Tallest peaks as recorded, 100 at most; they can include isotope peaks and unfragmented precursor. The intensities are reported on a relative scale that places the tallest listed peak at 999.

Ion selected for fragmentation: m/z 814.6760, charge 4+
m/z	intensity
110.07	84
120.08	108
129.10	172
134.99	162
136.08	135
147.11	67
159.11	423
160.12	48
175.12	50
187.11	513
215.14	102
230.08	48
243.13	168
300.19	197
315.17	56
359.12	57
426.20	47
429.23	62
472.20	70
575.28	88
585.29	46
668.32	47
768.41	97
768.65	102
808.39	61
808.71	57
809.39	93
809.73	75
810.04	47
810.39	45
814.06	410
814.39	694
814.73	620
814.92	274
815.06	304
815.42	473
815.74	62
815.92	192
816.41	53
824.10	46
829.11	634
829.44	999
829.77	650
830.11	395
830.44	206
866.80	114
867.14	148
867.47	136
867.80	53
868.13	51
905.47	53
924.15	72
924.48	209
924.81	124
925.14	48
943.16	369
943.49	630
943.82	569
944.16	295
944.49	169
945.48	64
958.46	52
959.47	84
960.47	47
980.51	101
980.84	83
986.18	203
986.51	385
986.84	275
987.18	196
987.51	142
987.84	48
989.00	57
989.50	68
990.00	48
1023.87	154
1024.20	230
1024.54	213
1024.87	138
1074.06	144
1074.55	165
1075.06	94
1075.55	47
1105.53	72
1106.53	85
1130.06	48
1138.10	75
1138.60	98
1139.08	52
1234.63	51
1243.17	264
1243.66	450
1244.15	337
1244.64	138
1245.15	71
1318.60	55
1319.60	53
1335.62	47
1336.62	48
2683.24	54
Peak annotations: 159.11 is a2; 160.12 is a2 iso1; 175.12 is y1; 187.11 is b2; 215.14 is LE-28 internal; 230.08 is GGD internal; 243.13 is LE internal; 300.19 is b3; 315.17 is GLSG internal; 359.12 is EGGD internal; 429.23 is b4; 575.28 is y5; 829.11 is y24^3+; 829.44 is y24^3+ iso1; 829.77 is y24^3+ iso2; 830.11 is y24^3+ iso3; 866.80 is y25^3+; 867.14 is y25^3+ iso1; 867.47 is y25^3+ iso2; 867.80 is y25^3+ iso3; 924.15 is y27^3+; 943.16 is y28^3+; 943.49 is y28^3+ iso1; 943.82 is y28^3+ iso2; 944.16 is y28^3+ iso3; 986.18 is y29^3+; 986.51 is y29^3+ iso1; 986.84 is y29^3+ iso2; 987.18 is y29^3+ iso3; 989.00 is y19^2+; 989.50 is y19^2+ iso1; 990.00 is y19^2+ iso2; 1023.87 is y30^3+; 1024.20 is y30^3+ iso1; 1024.54 is y30^3+ iso2; 1024.87 is y30^3+ iso3; 1074.06 is y21^2+; 1074.55 is y21^2+ iso1; 1075.06 is y21^2+ iso2; 1138.10 is y22^2+; 1138.60 is y22^2+ iso1; 1234.63 is y24-17^2+; 1243.17 is y24^2+
Putative peptide: SVLEGGDIPLQGLSGLKRPSSSASTKDSESPR
Probability: 0.99
Mods: none
Formula: C136H231N41O51
Theoretical neutral mass: 3254.6743 Da
Mass error: +0.2 ppm
Bond coverage: 11 of 31
From protein: Sorbin and SH3 domain-containing protein 1 (SORBS1, Q9BX66)
Location: 684-715
Residues the ladder does not order: S1-V2, G6-D7, P9-L10, G12-L13, S14-D27, S28-P31

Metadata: Sample origin: Homo sapiens. The sample: run type: fraction series; material: ureter tissue; clinical group: healthy; extract: whole tissue protein extract, OFFGel isoelectric focusing prefractionation, tryptic digest; method: Q Exactive, 120 min reversed-phase gradient, DDA; fraction: OFFGel fraction 6. Digestion of the proteins employed trypsin. For these spectra the fragmentation method was HCD.